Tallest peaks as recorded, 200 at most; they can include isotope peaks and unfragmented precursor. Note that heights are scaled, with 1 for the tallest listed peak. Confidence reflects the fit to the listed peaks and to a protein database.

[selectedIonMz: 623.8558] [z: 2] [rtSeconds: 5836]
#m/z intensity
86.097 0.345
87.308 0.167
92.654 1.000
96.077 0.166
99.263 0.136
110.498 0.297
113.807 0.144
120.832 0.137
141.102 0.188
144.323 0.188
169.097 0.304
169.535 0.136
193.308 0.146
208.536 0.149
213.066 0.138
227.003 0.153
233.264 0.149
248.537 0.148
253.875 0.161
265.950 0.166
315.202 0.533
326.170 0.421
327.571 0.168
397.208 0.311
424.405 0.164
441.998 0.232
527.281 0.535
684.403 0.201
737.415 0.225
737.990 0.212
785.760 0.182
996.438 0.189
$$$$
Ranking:
1. APLDIPIPDPAK (probable, 90%)
Share of listed intensity explained: 37% | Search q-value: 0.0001 | From protein: Proteasome activator complex subunit 1 (PSME1, A0A671VJV3) | Precursor neutral mass: 1245.697 Da
Annotated peaks: y3 at 315.202, y5 at 527.281, y7 at 737.415, b2 at 169.097, b4 at 397.208, a2 at 141.102, internal-PLD at 326.170, imm L/I at 86.097

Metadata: This sample is of Sparus aurata origin. Sample conditions: material: skin mucus; treatment: hypoxia. The proteins had been digested by trypsin. Measurements were performed with Q Exactive as the instrument.